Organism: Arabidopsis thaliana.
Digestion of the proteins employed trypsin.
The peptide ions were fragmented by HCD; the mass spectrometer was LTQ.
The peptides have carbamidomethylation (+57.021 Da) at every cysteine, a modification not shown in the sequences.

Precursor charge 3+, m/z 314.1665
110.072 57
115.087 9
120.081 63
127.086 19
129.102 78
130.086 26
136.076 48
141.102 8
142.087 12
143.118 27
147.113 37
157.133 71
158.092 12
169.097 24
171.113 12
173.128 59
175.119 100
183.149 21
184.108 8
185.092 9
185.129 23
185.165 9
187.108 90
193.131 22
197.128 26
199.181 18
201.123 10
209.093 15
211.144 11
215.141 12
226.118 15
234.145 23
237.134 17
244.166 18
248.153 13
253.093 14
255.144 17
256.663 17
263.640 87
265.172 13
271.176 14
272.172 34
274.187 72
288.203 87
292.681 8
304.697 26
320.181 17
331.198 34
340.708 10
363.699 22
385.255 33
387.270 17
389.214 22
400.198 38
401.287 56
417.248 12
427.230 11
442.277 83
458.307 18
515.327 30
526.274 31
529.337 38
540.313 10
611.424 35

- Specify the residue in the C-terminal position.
  It is arginine (R).

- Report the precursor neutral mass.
  Take the m/z, subtract 1.00728, multiply what remains by 3, and you get 939.478 Da.

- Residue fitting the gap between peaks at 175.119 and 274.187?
  It works out to 99.068, which fits valine (V) (residue mass 99.068).

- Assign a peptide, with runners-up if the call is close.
  DVSLHDVR, 0.99

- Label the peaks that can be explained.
  175.119: y_1 | 274.187: y_2 | 389.214: y_3 | 526.274: y_4 | 263.640: y_4^2 | 320.181: y_5^2 | 363.699: y_6^2 | 158.092: y_1-NH3 | 187.108: a_2 | 110.072: Imm-H